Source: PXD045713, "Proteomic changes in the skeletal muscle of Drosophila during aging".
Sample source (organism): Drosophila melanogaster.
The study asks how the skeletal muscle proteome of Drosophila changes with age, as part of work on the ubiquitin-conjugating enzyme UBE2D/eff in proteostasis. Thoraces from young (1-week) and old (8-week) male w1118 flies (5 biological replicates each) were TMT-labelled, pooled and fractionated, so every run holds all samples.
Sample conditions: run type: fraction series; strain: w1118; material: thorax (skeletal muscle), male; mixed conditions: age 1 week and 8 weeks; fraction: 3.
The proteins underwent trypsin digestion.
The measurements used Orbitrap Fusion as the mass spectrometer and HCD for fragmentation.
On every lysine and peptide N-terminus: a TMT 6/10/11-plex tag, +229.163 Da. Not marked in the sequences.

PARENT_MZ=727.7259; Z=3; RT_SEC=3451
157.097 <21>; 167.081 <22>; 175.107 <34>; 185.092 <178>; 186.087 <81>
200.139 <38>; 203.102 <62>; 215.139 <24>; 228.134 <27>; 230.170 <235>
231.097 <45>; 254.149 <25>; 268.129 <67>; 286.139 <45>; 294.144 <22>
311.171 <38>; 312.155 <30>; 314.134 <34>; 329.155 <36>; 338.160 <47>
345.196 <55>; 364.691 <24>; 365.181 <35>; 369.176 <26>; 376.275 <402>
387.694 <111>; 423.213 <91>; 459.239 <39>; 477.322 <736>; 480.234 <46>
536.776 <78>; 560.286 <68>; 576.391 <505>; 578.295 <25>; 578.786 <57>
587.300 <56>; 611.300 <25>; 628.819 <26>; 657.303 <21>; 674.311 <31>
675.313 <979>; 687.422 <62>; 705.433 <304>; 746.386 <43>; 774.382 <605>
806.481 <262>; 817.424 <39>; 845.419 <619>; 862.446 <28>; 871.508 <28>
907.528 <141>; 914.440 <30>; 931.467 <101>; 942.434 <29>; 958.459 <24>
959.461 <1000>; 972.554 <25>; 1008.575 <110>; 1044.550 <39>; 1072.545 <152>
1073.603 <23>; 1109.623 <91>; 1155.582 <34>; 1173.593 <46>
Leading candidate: DNTDVANITTTTEVTK (99%)
Mods: only the fixed ones | Precursor error: -0.9 ppm | Explained intensity: 86% | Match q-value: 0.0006
Annotated peaks: {"175.107": "TT-CO internal", "185.092": "TT-H2O internal", "186.087": "AN internal", "200.139": "NI-CO internal", "203.102": "TT internal", "215.139": "IT internal", "228.134": "NI internal", "230.170": "whole tag", "231.097": "TE internal", "286.139": "DVA internal", "345.196": "b1", "376.275": "y1", "459.239": "b2", "477.322": "y2", "560.286": "b3", "576.391": "y3", "657.303": "b4-H2O", "675.313": "b4", "687.422": "y4-H2O", "705.433": "y4", "746.386": "a5", "774.382": "b5", "806.481": "y5", "817.424": "a6", "845.419": "b6", "907.528": "y6", "931.467": "a7", "942.434": "b7-NH3", "959.461": "b7", "1008.575": "y7", "1044.550": "a8", "1072.545": "b8", "1109.623": "y8", "1155.582": "b9-H2O", "1173.593": "b9"}